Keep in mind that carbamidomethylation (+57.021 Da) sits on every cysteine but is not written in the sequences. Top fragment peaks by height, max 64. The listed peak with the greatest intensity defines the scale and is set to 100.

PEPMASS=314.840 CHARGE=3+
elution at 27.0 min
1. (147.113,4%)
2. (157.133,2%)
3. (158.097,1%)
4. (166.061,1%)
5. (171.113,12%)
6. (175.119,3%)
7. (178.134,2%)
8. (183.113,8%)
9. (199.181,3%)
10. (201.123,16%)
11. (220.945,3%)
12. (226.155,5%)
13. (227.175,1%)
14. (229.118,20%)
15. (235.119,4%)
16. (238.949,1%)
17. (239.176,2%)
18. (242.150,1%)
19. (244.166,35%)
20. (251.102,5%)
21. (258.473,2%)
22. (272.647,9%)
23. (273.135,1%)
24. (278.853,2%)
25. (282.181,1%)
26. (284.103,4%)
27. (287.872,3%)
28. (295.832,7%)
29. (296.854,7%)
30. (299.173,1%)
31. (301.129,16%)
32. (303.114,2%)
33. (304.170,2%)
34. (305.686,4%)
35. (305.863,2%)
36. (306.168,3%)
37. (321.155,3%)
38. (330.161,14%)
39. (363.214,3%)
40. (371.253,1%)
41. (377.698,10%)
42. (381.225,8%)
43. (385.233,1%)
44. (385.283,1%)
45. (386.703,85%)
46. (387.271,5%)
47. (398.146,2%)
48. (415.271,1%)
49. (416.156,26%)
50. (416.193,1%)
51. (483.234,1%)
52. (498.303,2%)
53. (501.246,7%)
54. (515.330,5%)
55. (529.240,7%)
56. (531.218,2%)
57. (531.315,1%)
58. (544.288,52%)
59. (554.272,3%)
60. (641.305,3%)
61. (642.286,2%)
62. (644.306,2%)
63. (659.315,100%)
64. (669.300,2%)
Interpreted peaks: 147.113 [y1 +K], 244.166 [y2 +P], 381.225 [y3 +H], 544.288 [y4 +Y], 272.647 [y4 2+], 659.315 [y5 +D], 330.161 [y5 2+], 386.703 [y6 2+ +L], 295.832 [y7 3+ +L], 171.113 [b2 +GL], 226.155 [y2-H2O], 363.214 [y3-H2O], 641.305 [y5-H2O], 642.286 [y5-NH3], 321.155 [y5-H2O 2+], 377.698 [y6-H2O 2+], 199.181 [int. LL-CO], 201.123 [int. LD-CO], 227.175 [int. LL], 229.118 [int. LD], 235.119 [int. HP], 273.135 [int. YH-CO], 301.129 [int. YH], 416.156 [int. DYH], 529.240 [int. LDYH]
First choice: GLLDYHPK - 99%
PTMs: none
Calculated mass: 941.4971 Da
Matched intensity: 82%
Bond coverage: 7 of 7
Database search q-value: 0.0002
Protein match: HTH La-type RNA-binding domain-containing protein (TGME49_268950, S8G965)

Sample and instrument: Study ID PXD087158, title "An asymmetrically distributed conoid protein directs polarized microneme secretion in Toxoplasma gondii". Source organism: Toxoplasma gondii ME49. Experimental condition: extract: streptavidin enrichment of biotinylated proteins, in-gel tryptic digest. Proteolysis: trypsin.